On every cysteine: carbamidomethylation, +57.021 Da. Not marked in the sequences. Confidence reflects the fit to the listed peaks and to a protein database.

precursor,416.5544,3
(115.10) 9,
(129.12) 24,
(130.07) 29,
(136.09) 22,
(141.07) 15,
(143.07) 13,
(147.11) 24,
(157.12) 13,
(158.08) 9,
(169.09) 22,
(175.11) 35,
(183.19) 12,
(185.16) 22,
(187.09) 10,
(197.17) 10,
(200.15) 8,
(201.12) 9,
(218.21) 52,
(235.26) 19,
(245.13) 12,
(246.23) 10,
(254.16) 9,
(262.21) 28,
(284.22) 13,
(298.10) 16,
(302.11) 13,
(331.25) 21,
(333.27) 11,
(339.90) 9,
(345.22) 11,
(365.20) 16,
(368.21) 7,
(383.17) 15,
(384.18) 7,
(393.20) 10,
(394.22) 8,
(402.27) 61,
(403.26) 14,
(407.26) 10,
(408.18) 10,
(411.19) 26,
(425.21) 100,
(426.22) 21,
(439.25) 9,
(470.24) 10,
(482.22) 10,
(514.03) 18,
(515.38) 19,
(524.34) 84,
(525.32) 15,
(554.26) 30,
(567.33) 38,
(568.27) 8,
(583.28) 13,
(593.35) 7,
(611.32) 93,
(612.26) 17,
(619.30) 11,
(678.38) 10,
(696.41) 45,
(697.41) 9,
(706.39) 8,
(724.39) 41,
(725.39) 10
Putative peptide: RPGGADGLVYSR
P(correct): 99%
PTMs: none | Formula: C53H86N18O17 | Theoretical neutral mass: 1246.6418 Da | Matched intensity: 46% | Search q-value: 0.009 | Precursor neutral mass: 1246.641 Da | Residues the ladder does not order: R1-P2
Matched peaks:
- 175.11: y1
- 262.21: y2
- 425.21: y3
- 524.34: y4
- 254.16: b2
- 368.21: b4
- 439.25: b5
- 554.26: b6
- 611.32: b7
- 724.39: b8
- 157.12: y1-H2O
- 245.13: y2-NH3
- 407.26: y3-H2O
- 408.18: y3-NH3
- 593.35: b7-H2O
- 706.39: b8-H2O
- 129.12: a1
- 136.09: Imm-Y
- 426.22: y3 M+1
- 525.32: y4 M+1
- 612.26: b7 M+1
- 725.39: b8 M+1

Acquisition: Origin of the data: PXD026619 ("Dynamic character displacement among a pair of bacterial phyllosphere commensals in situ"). Organisms in this study: Rhizobium sp. Leaf68 and Sphingomonas sp. Leaf257. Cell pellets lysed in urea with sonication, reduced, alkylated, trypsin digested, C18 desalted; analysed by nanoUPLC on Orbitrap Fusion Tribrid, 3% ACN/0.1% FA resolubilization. Proteolysis was carried out with trypsin. Mass spectrometer: Orbitrap Fusion. Fragmentation method: HCD. MS2 resolution: low (0.5 m/z tolerance).